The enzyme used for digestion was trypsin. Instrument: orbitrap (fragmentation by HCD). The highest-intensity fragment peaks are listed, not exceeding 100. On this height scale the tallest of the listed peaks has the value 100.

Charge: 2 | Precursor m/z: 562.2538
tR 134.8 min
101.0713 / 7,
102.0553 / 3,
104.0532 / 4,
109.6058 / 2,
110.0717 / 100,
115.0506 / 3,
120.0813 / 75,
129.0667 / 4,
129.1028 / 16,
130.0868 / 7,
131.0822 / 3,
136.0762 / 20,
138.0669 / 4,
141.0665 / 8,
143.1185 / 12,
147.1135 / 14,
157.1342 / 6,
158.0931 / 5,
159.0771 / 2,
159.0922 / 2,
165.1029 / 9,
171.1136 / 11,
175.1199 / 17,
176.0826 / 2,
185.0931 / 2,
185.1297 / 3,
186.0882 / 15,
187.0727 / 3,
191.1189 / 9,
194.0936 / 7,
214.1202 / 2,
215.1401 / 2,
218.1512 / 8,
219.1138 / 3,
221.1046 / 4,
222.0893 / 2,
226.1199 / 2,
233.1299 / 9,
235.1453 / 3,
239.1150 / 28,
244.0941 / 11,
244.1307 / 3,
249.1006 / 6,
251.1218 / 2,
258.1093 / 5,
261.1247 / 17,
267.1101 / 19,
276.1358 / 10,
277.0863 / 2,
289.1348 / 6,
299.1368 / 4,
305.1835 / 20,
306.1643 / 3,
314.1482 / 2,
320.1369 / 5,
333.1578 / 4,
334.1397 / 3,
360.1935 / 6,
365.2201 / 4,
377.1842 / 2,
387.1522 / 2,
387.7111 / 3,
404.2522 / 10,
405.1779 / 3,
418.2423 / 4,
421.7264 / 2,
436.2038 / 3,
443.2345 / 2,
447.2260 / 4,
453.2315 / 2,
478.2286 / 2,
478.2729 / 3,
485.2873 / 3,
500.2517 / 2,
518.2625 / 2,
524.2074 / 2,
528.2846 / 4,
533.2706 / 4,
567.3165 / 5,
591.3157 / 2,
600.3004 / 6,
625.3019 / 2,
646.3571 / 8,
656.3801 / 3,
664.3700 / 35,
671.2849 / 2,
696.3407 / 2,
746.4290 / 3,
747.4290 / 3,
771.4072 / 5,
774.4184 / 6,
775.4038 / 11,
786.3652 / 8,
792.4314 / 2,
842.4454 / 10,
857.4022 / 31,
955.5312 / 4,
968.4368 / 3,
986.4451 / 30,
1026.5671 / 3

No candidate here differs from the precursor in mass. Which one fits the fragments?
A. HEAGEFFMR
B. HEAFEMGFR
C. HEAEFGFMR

Select A (HEAGEFFMR). How many b and y ions match? 10 for A, 5 for B and 8 for C.

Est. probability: 99%
Annotation:
internal AG-CO 101.0713
immonium E 102.0553
immonium M 104.0532
immonium H 110.0717
immonium F 120.0813
internal AG 129.0667
y1-NH3 158.0931
internal GE-CO 159.0771
y1 175.1199
internal GE 187.0727
a2 239.1150
b2-H2O 249.1006
internal EAG 258.1093
b2 267.1101
y2-NH3 289.1348
y2 306.1643
b3-H2O 320.1369
internal GEF 334.1397
internal EAGE 387.1522
internal AGEF 405.1779
y3-NH3 436.2038
y3 453.2315
b5 524.2074
y4 600.3004
b6 671.2849
y6 786.3652
y7 857.4022
y8-H2O 968.4368
y8 986.4451